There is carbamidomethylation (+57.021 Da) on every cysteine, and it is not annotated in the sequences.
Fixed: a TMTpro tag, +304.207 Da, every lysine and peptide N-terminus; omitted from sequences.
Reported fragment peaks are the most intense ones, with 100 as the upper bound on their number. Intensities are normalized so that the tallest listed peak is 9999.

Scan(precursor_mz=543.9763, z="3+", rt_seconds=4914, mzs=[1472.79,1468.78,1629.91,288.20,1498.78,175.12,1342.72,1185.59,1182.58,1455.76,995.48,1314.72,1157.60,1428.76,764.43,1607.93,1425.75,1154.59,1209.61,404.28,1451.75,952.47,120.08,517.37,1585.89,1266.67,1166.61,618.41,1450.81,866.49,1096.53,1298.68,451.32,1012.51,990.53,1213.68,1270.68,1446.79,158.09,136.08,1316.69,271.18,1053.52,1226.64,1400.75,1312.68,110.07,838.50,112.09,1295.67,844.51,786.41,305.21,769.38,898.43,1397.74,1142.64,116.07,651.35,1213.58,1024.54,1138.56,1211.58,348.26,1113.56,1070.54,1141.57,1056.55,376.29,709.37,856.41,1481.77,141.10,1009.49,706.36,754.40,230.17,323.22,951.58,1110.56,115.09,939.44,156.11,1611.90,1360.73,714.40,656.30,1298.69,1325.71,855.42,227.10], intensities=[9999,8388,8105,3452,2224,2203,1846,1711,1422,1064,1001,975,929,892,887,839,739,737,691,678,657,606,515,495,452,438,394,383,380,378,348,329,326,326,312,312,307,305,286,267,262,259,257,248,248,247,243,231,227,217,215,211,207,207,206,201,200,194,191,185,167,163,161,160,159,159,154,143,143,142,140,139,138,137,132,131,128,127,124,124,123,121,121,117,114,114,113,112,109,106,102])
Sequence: VLTPELYAELR with a sodium ion in place of a proton (+21.982 Da) (unlocalised) - 0.90
From protein: Creatine kinase B-type (Ckb, P07335); Location: 33-43; Species: Rattus norvegicus; Precursor neutral mass: 1628.907 Da
Peaks accounted for:
y1: 175.12
y2: 288.20
y5: 651.35
y6: 764.43
y8: 1012.51
y9: 1113.56
y10: 1226.64
b1: 404.28
b2: 517.37
b3: 618.41
b5: 866.49
b7: 1142.64
b8: 1213.68
b9: 1342.72
y1-NH3: 158.09
y2-NH3: 271.18
y7-NH3: 898.43
y8-NH3: 995.48
y9-NH3: 1096.53
y10-NH3: 1209.61
a1: 376.29
a5: 838.50
a9: 1314.72
precursor: 1629.91
imm. R-NH3: 112.09
imm. Y: 136.08
tag ion: 305.21

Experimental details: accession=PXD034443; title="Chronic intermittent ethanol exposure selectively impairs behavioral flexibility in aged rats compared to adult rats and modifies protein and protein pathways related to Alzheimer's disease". Source organism: Rattus norvegicus. The sample: material: hippocampus; time: aged (70 weeks old at start); tmt mix: ethanol gavage and water gavage rats; fraction: 17. The enzyme used for digestion was trypsin. MS instrument: Q Exactive HF.